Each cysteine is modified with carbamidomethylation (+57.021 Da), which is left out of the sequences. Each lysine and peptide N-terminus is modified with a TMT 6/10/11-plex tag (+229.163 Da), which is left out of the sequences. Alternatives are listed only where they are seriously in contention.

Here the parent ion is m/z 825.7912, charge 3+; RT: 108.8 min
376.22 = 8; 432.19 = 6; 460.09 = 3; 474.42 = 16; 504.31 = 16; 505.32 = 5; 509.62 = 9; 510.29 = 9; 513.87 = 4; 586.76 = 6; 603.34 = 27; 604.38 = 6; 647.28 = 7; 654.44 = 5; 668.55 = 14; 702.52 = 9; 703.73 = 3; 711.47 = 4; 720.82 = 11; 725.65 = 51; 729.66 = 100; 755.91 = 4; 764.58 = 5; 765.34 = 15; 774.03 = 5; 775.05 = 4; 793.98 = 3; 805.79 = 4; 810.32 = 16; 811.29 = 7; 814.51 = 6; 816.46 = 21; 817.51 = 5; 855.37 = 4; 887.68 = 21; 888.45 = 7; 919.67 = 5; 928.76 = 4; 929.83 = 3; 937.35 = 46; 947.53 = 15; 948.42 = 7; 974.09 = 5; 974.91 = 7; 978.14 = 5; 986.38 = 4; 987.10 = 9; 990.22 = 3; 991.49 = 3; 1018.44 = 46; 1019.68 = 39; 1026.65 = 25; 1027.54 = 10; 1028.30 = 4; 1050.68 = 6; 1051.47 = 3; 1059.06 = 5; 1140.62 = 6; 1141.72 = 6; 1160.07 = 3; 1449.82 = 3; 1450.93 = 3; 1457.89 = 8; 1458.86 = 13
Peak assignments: [(729.66, "y11 2+"), (725.65, "b11 2+"), (937.35, "b15 2+"), (1018.44, "b7"), (603.34, "y3"), (1026.65, "y7"), (887.68, "b14 2+"), (816.46, "y5"), (810.32, "b5"), (504.31, "y2"), (474.42, "b6 2+"), (947.53, "b6"), (668.55, "b10 2+"), (720.82, "y11-NH3 2+ or y11-H2O 2+"), (1027.54, "y7 isotope"), (702.52, "y4"), (509.62, "b7 2+"), (376.22, "y1"), (1457.89, "y11"), (647.28, "b4"), (811.29, "b5 isotope"), (948.42, "b6 isotope"), (586.76, "b9 2+"), (604.38, "y3 isotope"), (1140.62, "y8"), (774.03, "b12 2+"), (817.51, "y5 isotope"), (986.38, "b16 2+"), (513.87, "y7 2+")]
ID: FGVNYHAPGYNPLNVVQK
Match confidence: 0.99
Calculated monoisotopic mass: 2474.3476 Da | Mass error: +1.7 ppm | Backbone bonds with an ion: 13 of 17 | Residues the ladder does not order: F1-N4, P8-G9

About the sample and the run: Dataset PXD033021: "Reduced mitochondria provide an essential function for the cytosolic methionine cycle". Sample: Paratrimastix pyriformis. Sample conditions: material: cells; tmt channels: differential centrifugation subcellular fractions (LOPIT). The digesting enzyme was trypsin. The spectra come from Orbitrap Fusion, and fragmentation was by CID. Fragment masses are of low resolution, good to about 0.5 m/z.